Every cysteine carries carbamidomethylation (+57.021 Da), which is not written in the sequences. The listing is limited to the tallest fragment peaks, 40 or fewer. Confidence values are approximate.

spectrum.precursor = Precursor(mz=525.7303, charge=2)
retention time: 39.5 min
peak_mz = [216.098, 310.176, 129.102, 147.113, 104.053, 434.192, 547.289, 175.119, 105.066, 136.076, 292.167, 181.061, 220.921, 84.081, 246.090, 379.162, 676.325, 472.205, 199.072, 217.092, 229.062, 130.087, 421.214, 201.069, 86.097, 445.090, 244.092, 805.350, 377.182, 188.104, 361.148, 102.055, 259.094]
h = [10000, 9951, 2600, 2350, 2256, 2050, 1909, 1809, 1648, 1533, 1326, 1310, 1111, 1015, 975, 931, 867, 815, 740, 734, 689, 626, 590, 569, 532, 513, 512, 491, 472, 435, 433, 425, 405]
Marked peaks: 104.053 = imm(M), 434.192 = y4, 547.289 = y5, 175.119 = y1, 246.090 = b2, 676.325 = y6, 229.062 = b2-NH3, 86.097 = imm(L/I), 377.182 = y3, 102.055 = imm(E)
ID: MNEELGSDR
Reliability: confident
Not ruled out: -
Modifications: none
Molecular formula: C40H67N13O18S
Calculated mass: 1049.4448 Da
Error: +1.2 ppm
Protein: Peptidase T (pepT, Q97R31)
Residues: 304-312

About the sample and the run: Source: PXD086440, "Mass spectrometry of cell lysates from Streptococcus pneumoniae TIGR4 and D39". The study covers Streptococcus pneumoniae TIGR4 and Streptococcus pneumoniae D39. The proteins underwent trypsin digestion. Measured on Q Exactive HF.